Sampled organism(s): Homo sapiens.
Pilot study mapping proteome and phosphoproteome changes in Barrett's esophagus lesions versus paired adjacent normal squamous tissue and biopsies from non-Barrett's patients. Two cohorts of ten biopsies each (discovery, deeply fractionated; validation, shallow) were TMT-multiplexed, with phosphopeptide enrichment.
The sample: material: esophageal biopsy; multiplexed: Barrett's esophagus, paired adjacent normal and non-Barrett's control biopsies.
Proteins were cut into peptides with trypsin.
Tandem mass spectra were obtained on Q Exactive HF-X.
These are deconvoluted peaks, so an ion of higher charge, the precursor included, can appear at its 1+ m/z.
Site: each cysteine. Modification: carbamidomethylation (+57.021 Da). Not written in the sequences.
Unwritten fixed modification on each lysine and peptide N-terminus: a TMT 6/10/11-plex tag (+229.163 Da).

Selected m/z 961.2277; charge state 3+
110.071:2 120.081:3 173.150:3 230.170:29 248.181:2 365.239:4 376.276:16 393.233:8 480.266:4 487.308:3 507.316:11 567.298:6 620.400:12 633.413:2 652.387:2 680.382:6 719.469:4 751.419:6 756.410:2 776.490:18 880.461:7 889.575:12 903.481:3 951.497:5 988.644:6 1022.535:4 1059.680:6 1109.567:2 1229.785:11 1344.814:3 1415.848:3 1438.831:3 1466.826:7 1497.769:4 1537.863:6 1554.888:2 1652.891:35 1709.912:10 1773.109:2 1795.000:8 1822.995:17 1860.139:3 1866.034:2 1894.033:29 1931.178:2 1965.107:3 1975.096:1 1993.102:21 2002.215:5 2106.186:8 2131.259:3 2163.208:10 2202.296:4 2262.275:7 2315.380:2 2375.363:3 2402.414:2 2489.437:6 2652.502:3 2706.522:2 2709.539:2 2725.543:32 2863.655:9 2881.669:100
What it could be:
#1 YSSLAEAASKADGLAVIGVLMK, probability 99%
Chemical formula: C121[13C]12H224N27[15N]3O37S | Matched intensity: 87% | Backbone bonds with an ion: 21 of 21 | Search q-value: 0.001 | Protein's organism: Homo sapiens
Marked peaks:
y1 376.276
y2 507.316
y3 620.400
y4 719.469
y5 776.490
y6 889.575
y7 988.644
y8 1059.680
y10 1229.785
y11 1344.814
y12 1415.848
y13 1773.109
y14 1860.139
y15 1931.178
y16 2002.215
y17 2131.259
y18 2202.296
y19 2315.380
y20 2402.414
y21 2489.437
b1 393.233
b2 480.266
b3 567.298
b4 680.382
b5 751.419
b6 880.461
b7 951.497
b8 1022.535
b9 1109.567
b10 1466.826
b11 1537.863
b12 1652.891
b13 1709.912
b14 1822.995
b15 1894.033
b16 1993.102
b17 2106.186
b18 2163.208
b19 2262.275
b20 2375.363
b14-NH3++ 903.481
b16-H2O 1975.096
a1 365.239
a4 652.387
a10 1438.831
a14 1795.000
a15 1866.034
a16 1965.107
prec 2881.669
cleaved tag 230.170